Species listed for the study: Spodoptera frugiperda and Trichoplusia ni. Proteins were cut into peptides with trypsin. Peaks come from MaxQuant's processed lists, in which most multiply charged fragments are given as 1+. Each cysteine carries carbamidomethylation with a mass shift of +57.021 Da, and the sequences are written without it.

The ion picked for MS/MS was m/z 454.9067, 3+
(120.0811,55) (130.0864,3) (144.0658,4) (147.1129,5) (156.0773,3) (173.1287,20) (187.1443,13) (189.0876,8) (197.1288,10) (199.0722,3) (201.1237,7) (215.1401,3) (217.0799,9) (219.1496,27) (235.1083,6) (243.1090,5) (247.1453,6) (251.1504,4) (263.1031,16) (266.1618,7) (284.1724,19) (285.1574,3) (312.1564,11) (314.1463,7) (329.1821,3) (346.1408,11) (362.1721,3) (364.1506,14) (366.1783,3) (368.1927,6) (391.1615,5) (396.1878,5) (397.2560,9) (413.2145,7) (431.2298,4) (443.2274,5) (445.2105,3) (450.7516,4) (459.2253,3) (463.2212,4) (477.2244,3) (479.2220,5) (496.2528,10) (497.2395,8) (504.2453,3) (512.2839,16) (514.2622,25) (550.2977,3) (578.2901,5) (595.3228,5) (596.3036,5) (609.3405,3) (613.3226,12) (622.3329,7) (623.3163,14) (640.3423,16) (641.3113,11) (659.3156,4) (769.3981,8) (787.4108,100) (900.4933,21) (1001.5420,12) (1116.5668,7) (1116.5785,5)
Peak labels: 147.1129 = y(1) +K; 284.1724 = y(2) +H; 397.2560 = y(3) +L; 512.2839 = y(4) +D; 640.3423 = y(5) +Q; 787.4108 = y(6) +F; 900.4933 = y(7) +I; 450.7516 = y(7)(2+); 1001.5420 = y(8) +T; 1116.5668 = y(9) +D; 247.1453 = b(2) +VF; 362.1721 = b(3) +D; 463.2212 = b(4) +T; 130.0864 = y(1)-NH3; 266.1618 = y(2)-H2O; 622.3329 = y(5)-H2O; 623.3163 = y(5)-NH3; 769.3981 = y(6)-H2O; 445.2105 = b(4)-H2O; 219.1496 = a(2); 187.1443 = int TI-CO; 197.1288 = int TI-H2O; 215.1401 = int TI; 235.1083 = int FD-CO; 251.1504 = int LH; 263.1031 = int FD; 346.1408 = int FDT-H2O; 364.1506 = int FDT; 366.1783 = int DLH; 391.1615 = int FQD; 504.2453 = int IFQD; 120.0811 = F immonium
Assignment: VFDTIFQDLHK
Confidence: very high
PTMs: none
Calculated monoisotopic mass: 1361.6980 Da
Precursor mass error: +0.2 ppm
Residues whose order the peaks leave open: V1-F2